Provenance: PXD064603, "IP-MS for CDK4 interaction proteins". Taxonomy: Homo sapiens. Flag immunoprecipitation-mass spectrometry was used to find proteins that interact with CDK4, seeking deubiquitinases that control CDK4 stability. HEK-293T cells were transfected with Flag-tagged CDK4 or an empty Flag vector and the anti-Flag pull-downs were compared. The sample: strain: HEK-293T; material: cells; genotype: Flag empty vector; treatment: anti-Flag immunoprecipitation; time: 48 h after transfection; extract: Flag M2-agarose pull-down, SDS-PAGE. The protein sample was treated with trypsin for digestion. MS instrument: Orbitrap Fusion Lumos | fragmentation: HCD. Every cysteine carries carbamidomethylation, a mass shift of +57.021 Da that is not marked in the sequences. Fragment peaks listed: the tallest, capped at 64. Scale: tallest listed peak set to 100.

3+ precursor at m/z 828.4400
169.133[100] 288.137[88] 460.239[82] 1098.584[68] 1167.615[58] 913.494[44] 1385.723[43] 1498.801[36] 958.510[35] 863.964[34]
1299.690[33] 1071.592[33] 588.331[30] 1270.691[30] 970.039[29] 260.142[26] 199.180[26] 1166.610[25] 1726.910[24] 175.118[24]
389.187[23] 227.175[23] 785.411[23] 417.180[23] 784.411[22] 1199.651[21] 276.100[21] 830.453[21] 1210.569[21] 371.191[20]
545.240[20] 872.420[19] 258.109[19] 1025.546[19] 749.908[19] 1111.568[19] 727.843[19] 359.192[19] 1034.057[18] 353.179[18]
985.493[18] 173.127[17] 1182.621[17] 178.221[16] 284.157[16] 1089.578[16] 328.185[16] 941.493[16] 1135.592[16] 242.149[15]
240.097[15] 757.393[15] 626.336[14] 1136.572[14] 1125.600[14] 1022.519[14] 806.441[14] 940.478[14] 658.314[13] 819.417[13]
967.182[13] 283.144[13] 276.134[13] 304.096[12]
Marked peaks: 288.137 -> b2, 460.239 -> y4, 1098.584 -> b9, 913.494 -> y16++, 1385.723 -> y12, 1498.801 -> y13, 958.510 -> y8, 863.964 -> y15++, 1071.592 -> y9, 588.331 -> y5, 1270.691 -> y11, 970.039 -> y17++, 260.142 -> a2, 199.180 -> int IL-CO, 1726.910 -> y15, 389.187 -> a3, 227.175 -> int IL, 417.180 -> b3, 1199.651 -> y10, 830.453 -> y7, 371.191 -> int EQL, 545.240 -> b4, 872.420 -> b7, 258.109 -> int EQ, 1025.546 -> y18-NH3++, 749.908 -> y13++, 1034.057 -> y18++, 353.179 -> int EQL-H2O, 985.493 -> b8, 1182.621 -> y10-NH3, 1089.578 -> y19-H2O++, 328.185 -> int LVD, 941.493 -> y8-NH3, 242.149 -> int QL, 240.097 -> int EQ-H2O, 757.393 -> b6, 806.441 -> y14++, 658.314 -> b5
Match: (carb)-LMEQLVDILDAQLQELKPSEK
Estimated confidence: 75%
Measured neutral mass: 2482.298 Da